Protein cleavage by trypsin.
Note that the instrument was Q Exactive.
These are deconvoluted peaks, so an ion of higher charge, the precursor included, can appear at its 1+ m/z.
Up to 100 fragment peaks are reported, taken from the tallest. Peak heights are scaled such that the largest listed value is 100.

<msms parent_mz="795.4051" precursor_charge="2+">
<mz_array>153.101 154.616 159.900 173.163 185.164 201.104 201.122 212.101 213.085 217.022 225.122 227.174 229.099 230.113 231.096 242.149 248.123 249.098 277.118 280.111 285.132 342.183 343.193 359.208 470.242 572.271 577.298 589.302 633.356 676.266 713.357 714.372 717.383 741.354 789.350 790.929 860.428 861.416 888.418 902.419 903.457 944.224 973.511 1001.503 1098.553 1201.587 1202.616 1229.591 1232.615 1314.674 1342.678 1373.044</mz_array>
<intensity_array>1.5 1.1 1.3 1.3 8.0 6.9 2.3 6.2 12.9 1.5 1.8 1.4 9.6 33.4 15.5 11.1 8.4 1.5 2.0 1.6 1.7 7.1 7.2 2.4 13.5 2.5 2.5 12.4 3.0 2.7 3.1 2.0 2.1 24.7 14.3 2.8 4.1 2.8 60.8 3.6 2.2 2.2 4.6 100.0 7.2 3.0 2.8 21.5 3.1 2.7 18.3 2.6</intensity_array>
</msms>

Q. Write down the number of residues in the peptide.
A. Residue count: 13.

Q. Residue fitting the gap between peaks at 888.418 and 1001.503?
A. A gap of 113.085 fits leucine or isoleucine (L/I), residue mass 113.084.

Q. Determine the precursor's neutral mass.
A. From (m/z − 1.00728) × 2 we get 1588.796 Da.

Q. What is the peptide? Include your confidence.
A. VLDFEHFLPMLQT, confident, 99%

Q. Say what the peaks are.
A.
ion	m/z
a2	185.164
internal-PM-CO	201.104
internal-PM	229.099
y2-H2O	230.113
y2-NH3	231.096
internal-LQ	242.149
y2	248.123
internal-FE	277.118
internal-HF	285.132
internal-LPM	342.183
y3-H2O	343.193
internal-PMLQ	470.242
y5-NH3	572.271
y5	589.302
a6	713.357
b6	741.354
a7	860.428
b7	888.418
a8	973.511
b8	1001.503
b9	1098.553
b10	1229.591
b11	1342.678